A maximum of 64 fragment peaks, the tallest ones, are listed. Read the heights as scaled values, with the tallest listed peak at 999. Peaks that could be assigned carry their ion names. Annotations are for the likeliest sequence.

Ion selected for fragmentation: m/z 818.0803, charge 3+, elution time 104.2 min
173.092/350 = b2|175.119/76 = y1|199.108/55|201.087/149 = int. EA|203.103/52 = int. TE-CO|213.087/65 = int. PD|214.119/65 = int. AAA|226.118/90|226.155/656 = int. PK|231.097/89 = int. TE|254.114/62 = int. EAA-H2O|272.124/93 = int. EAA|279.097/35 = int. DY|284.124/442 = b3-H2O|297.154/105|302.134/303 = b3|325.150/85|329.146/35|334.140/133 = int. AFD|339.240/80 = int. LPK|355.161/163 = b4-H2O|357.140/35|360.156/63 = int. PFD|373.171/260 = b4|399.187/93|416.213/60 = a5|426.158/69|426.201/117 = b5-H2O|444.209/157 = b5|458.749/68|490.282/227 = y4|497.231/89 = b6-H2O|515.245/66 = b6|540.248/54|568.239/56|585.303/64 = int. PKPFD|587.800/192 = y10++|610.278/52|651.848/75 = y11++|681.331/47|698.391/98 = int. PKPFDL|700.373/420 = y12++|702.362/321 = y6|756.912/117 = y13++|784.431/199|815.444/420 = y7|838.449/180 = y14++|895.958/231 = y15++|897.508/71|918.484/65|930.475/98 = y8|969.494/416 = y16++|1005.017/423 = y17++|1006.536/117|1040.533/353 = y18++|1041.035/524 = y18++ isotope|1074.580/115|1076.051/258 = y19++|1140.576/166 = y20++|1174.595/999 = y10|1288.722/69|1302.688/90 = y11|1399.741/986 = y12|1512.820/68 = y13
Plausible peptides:
#1 ATEAAAFDYLPKPFDLPDLMAR - 99%
Modifications: none | Precursor mass error: +1.9 ppm | Cleavages seen: 16 of 21 | Species: Paracoccus denitrificans | Measured neutral mass: 2451.219 Da

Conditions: Species of origin: Paracoccus denitrificans SD1. The sample: material: cells. Peptides were produced with trypsin as the protease. MS instrument: Orbitrap Exploris 480 | fragmentation: HCD.